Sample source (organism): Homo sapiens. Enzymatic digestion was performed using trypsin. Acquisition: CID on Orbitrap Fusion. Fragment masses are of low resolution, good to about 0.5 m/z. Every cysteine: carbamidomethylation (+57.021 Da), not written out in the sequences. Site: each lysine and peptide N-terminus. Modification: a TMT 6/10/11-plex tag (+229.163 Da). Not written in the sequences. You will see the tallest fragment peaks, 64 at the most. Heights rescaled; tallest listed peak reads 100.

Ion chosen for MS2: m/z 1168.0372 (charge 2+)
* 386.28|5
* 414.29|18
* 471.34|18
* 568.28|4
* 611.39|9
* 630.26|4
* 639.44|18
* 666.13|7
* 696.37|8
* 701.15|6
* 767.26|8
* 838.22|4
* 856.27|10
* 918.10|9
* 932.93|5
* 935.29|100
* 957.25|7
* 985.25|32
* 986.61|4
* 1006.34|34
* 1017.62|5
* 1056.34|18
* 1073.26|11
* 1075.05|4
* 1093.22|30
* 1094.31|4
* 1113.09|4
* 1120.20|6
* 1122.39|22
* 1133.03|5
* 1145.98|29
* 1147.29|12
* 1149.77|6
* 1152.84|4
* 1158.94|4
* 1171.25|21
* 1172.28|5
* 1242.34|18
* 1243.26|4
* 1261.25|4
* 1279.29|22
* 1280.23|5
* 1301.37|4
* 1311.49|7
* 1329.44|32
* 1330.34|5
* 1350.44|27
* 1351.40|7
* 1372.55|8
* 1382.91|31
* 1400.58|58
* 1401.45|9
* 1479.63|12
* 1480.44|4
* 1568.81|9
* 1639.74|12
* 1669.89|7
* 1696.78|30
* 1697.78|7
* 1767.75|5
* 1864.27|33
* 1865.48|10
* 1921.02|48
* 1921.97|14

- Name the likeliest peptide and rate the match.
  #1 ALGPAGCEADASAPATCAEMR (prob. 0.99)

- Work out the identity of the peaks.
  386.28 -> a2; 414.29 -> b2; 471.34 -> b3; 568.28 -> b4; 611.39 -> a5; 639.44 -> b5; 666.13 -> y5; 696.37 -> b6; 767.26 -> y6; 856.27 -> b7; 932.93 -> y18^2; 935.29 -> y8; 957.25 -> a8; 985.25 -> b8; 1006.34 -> y9; 1056.34 -> b9; 1093.22 -> y10; 1094.31 -> y10 13C; 1147.29 -> y11-NH3; 1158.94 -> p-H2O^2; 1171.25 -> b10; 1172.28 -> b10 13C; 1242.34 -> b11; 1243.26 -> b11 13C; 1279.29 -> y12; 1280.23 -> y12 13C; 1311.49 -> b12-H2O; 1329.44 -> b12; 1330.34 -> b12 13C; 1350.44 -> y13; 1351.40 -> y13 13C; 1372.55 -> a13; 1400.58 -> b13; 1401.45 -> b13 13C; 1479.63 -> y14 or b14-H2O; 1568.81 -> b15; 1639.74 -> y15; 1669.89 -> b16; 1696.78 -> y16; 1697.78 -> y16 13C; 1767.75 -> y17; 1864.27 -> y18

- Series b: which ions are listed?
  b2, b3, b4, b5, b6, b7, b8, b9, b10, b11, b12, b13, b15 and b16.